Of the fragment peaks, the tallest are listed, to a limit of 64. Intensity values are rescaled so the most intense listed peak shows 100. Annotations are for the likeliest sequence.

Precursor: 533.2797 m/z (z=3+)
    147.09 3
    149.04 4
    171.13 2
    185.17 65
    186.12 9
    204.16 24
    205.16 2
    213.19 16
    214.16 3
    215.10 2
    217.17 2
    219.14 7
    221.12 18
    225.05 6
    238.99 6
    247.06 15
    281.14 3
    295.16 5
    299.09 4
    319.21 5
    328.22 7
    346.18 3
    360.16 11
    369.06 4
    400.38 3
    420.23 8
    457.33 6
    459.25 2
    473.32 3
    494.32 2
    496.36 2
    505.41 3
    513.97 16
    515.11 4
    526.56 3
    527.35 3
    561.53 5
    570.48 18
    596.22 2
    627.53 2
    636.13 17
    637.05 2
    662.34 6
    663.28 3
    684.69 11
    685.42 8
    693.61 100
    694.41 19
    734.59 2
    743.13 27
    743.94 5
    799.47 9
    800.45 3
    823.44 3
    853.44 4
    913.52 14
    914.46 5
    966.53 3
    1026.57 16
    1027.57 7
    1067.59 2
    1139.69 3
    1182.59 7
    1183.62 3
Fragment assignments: y1 +K 147.09; y2 +G 204.16; y3 +D 319.21; y4 +T 420.23; y6 +EI 662.34; y8 +NH 913.52; y8^2 457.33; y9 +L 1026.57; y9^2 513.97; y10 +I 1139.69; y10^2 570.48; y11^2 +M 636.13; y12^2 +D 693.61; y13^2 +V 743.13; b2 +LV 213.19; b3 +D 328.22; b4 +M 459.25; b6 +IL 685.42; a2 185.17; y12-H2O^2 or y12-NH3^2 684.69; y7 or b7 799.47; y6 M+1 663.28; y8 M+1 914.46; y9 M+1 1027.57
Suggested sequence: LVDMILNHEITDGK 0.99
Mods: none
Chemical formula: C69H116N18O23S
Calculated mass: 1596.8181 Da
Precursor mass error: -0.5 ppm
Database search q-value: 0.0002
Source protein: NUDIX hydrolase (Ccel_1753, B8I2W1)
Location: 152-165
Observed mass: 1596.817 Da
Residues whose order the peaks leave open: N7-H8, E9-I10

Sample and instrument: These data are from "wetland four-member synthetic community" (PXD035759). Conditions of this sample: organism: Ruminiclostridium cellulolyticum + Desulfovibrio vulgaris + Methanospirillum hungatei + Methanosaeta concilii; strain: H10 + Hildenborough + JF-1 + GP6; material: cells (quad-culture cell pellet); medium: modified VM medium with 10 g/L cellulose. Proteolysis was carried out with trypsin. MS instrument: LTQ Orbitrap Elite | fragmentation: HCD. MS2 resolution: low (0.5 m/z tolerance).